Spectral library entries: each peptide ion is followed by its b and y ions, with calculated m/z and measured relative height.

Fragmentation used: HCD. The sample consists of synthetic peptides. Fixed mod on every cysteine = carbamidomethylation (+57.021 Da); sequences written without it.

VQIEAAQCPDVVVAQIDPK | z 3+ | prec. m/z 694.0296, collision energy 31
147.113/17 <y1+>
180.100/1 <y3++>
228.134/51 <b2+>
244.166/100 <y2+>
341.218/18 <b3+>
359.193/8 <y3+>
385.724/1 <y7++>
470.261/14 <b4+>
472.277/7 <y4+>
541.298/14 <b5+>
542.306/4 <y10++>
590.832/1 <y11++>
600.335/8 <y5+>
612.335/15 <b6+>
671.372/32 <y6+>
740.394/8 <b7+>
770.441/29 <y7+>
805.914/1 <y15++>
869.509/29 <y8+>
900.424/19 <b8+>
968.578/4 <y9+>
1083.604/7 <y10+>
1112.504/3 <b10+>
1180.657/24 <y11+>
1211.573/1 <b11+>
1310.641/1 <b12+>
1340.688/2 <y12+>
1480.746/2 <b14+>

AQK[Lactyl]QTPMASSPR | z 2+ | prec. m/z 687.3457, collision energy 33
175.119/49 <y1+>
200.103/47 <b2+>
272.172/22 <y2+>
359.204/13 <y3+>
400.219/49 <b3+>
429.213/5 <b7++>
446.236/22 <y4+>
517.273/18 <y5+>
528.278/6 <b4+>
648.313/9 <y6+>
745.366/100 <y7+>
846.414/38 <y8+>
974.472/38 <y9+>
1174.589/23 <y10+>

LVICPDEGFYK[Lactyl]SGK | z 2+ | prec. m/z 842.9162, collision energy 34
147.113/7 <y1+>
204.134/8 <y2+>
213.160/84 <b2+>
291.166/20 <y3+>
326.244/14 <b3+>
491.282/22 <y4+>
600.283/13 <y10++>
654.346/23 <y5+>
801.414/7 <y6+>
858.436/27 <y7+>
987.478/16 <y8+>
1102.505/20 <y9+>
1199.558/100 <y10+>

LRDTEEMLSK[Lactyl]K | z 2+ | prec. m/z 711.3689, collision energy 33
147.113/66 <y1+>
270.192/11 <b2+>
347.229/95 <y2+>
372.680/5 <b6++>
385.219/14 <b3+>
434.261/89 <y3+>
438.200/6 <b7++>
494.742/3 <b8++>
538.258/5 <b9++>
547.345/16 <y4+>
615.310/16 <b5+>
638.316/4 <b10++>
654.827/3 <y10++>
678.385/15 <y5+>
744.352/60 <b6+>
807.428/17 <y6+>
875.393/86 <b7+>
936.471/5 <y7+>
988.477/89 <b8+>
1037.518/10 <y8+>
1075.509/100 <b9+>
1152.545/23 <y9+>
1275.625/62 <b10+>